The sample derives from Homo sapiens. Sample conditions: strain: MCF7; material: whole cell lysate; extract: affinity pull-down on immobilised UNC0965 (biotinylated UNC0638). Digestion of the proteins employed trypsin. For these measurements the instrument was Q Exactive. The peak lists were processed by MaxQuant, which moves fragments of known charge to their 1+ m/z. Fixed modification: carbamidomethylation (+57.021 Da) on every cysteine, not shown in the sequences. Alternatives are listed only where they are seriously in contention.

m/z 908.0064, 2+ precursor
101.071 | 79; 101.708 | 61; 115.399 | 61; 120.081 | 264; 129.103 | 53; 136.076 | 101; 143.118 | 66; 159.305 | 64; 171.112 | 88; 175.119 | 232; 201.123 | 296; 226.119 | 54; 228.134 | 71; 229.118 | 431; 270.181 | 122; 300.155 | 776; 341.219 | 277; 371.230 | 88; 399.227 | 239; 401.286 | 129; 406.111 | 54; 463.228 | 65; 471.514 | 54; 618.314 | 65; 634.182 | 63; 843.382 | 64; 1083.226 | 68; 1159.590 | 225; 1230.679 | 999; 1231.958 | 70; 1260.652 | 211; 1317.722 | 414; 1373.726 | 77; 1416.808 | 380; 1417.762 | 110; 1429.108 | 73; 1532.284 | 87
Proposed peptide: DIAVVSPYNLQVDLLR
Reliability: fairly confident
Mods: none | Chemical formula: C82H135N21O25 | Calculated monoisotopic mass: 1813.9938 Da | Precursor mass error: +2.4 ppm | Matched intensity: 72% | Backbone bonds with an ion: 7 of 15 | Protein match: DNA-binding protein SMUBP-2 (IGHMBP2, P38935) | Location: 534-549
Peak identities: 1230.68 = y10; 300.16 = b3; 229.12 = b2; 1317.72 = y11; 1416.81 = y12; 201.12 = a2; 341.22 = int(LQV); 399.23 = b4; 175.12 = y1; 401.29 = y3; 270.18 = int(AVV); 136.08 = immonium Y; 171.11 = int(AV); 371.23 = a4; 101.07 = immonium Q; 228.13 = int(NL); 143.12 = int(AV-CO)